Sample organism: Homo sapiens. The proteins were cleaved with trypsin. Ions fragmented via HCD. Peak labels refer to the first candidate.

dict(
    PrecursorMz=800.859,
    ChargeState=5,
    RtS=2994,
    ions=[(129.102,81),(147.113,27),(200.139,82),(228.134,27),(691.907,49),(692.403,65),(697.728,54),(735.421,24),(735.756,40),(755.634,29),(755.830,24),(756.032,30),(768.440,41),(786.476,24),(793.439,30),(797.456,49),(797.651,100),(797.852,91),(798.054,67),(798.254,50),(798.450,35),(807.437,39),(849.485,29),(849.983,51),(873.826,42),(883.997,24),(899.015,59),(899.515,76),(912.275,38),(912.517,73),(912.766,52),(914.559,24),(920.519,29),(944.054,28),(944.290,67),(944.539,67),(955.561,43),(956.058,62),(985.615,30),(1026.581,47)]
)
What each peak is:
147.113 → y1 +K
786.476 → y7
914.559 → y8 +K
985.615 → y9 +A
691.907 → y12(2+) +FHL
849.485 → y15(2+) +ISD
899.015 → y16(2+) +V
955.561 → y17(2+) +I
228.134 → b2 +NL
697.728 → b17(3+)
735.421 → b18(3+) +I
768.440 → b19(3+) +V
129.102 → y1-H2O
200.139 → a2
797.456 → p-NH3(5+)
692.403 → y12(2+) M+1
735.756 → b18(3+) M+1
797.651 → p-NH3(5+) M+1
797.852 → p-NH3(5+) M+2
798.054 → p-NH3(5+) M+3
849.983 → y15(2+) M+1
899.515 → y16(2+) M+1
956.058 → y17(2+) M+1
Candidate sequences:
  NLKLENLVYYNRLKNSKIVISDFHLAKLENGLIK, 90%
Modified residues: none; Molecular formula: C184H303N49O50; Calculated monoisotopic mass: 3999.2673 Da; Protein match: CaM kinase-like vesicle-associated protein (CAMKV, Q8NCB2); Location: 145-178; Organism: Homo sapiens; Order taken from the database: N1-L2, K3-K17, I20-D22, F23-L25, L28-I33